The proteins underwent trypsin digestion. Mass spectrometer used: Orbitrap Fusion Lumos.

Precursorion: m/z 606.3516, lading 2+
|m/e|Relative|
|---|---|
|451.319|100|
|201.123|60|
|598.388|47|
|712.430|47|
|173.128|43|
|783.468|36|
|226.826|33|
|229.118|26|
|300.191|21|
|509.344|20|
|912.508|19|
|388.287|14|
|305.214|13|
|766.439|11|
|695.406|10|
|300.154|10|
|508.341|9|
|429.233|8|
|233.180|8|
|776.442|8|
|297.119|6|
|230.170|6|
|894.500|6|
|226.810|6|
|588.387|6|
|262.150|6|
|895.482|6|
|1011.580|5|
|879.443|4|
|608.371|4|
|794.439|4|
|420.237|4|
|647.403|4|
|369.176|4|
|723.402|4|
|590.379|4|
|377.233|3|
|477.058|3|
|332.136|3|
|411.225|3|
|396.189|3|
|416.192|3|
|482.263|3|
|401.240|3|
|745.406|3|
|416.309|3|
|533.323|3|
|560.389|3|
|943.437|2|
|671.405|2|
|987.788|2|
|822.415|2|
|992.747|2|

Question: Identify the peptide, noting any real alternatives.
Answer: SIVEANFK(+304.21) (99%)

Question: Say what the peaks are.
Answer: a2 = 173.128; b2 = 201.123; VE internal = 229.118; VEA internal = 300.154; b3 = 300.191; intact tag = 305.214; a4 = 401.240; b4-H2O = 411.225; b4 = 429.233; y1 = 451.319; b5-H2O = 482.263; y2 = 598.388; y3-NH3 = 695.406; y3 = 712.430; y4-NH3 = 766.439; y4 = 783.468; y5-H2O = 894.500; y5-NH3 = 895.482; y5 = 912.508; y6 = 1011.580